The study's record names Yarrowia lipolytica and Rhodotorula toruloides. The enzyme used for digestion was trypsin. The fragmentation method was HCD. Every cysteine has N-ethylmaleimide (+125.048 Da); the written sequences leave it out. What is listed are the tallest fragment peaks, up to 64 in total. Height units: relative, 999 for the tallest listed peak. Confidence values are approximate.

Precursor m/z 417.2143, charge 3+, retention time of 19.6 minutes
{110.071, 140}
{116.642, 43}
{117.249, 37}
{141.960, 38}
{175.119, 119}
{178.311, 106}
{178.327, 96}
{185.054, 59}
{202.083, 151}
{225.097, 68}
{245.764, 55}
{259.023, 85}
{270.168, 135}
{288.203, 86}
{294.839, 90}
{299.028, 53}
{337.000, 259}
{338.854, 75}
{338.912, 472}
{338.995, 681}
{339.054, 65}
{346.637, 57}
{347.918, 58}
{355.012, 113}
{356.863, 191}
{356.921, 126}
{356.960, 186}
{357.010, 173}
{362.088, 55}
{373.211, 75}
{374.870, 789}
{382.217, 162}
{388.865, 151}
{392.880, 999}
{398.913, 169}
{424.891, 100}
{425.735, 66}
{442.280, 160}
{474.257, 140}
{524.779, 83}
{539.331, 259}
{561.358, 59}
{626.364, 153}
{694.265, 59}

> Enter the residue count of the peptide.
It contains 12 residues.

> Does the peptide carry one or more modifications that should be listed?
No modification to report.

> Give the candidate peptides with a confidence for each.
{"SNTPSHSPPLGR": 0.99}

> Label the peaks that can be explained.
110.071  immonium H
175.119  y1
185.054  b2-17
202.083  b2
270.168  y5^2+
373.211  y7-18^2+
382.217  y7^2+
425.735  y8^2+
442.280  y4
474.257  y9^2+
524.779  y10^2+
539.331  y5
626.364  y6

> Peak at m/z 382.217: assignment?
Ion y7^2+ is the peak at m/z 382.217: the last 7 residues (HSPPLGR), charge 2+.